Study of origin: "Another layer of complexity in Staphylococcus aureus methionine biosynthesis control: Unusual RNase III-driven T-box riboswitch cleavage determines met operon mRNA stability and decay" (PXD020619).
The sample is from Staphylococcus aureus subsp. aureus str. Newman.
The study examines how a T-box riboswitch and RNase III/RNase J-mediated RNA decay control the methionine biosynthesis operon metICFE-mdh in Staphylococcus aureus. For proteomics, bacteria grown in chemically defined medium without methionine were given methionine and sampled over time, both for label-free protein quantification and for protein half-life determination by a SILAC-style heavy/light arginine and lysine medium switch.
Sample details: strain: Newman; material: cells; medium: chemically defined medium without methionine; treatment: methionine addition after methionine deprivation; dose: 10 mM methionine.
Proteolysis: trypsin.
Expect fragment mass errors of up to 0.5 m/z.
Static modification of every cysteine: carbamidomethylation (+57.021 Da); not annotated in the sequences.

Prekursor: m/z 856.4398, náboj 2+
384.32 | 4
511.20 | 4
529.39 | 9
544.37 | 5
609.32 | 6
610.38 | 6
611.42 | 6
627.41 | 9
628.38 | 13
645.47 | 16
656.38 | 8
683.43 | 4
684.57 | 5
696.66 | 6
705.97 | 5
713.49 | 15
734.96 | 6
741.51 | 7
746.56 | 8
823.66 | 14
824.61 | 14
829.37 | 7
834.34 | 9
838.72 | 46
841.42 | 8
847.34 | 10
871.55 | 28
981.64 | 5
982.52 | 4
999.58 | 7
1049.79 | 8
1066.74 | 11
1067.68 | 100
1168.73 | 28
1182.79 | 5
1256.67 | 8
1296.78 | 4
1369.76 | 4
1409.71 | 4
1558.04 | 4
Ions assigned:
  656.38 y5
  713.49 y6 +G
  871.55 y8 +GT
  1067.68 y10 +PV
  1168.73 y11 +T
  1296.78 y12 +Q
  705.97 y13^2 +N
  544.37 b5
  645.47 b6 +T
  841.42 b8 +PV
  999.58 b10 +GT
  1049.79 y10-H2O
  746.56 y14-H2O^2
  627.41 b6-H2O
  628.38 b6-NH3
  981.64 b10-H2O
  847.34 prec-H2O^2
Candidates: {"SDVNQTPVGTGPYQIK[+8.0142]": "99%"}
Chemical formula: C68[13C]6H118N18[15N]2O26 | Calculated monoisotopic mass: 1710.8668 Da | Precursor error: -1.0 ppm | Share of listed intensity explained: 59% | Bond coverage: 7 of 15 | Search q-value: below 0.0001 | Protein: ABC transporter, substrate-binding protein (NWMN_0173, A0A0H3KDN6) | Organism: Staphylococcus aureus | Measured neutral mass: 1710.865 Da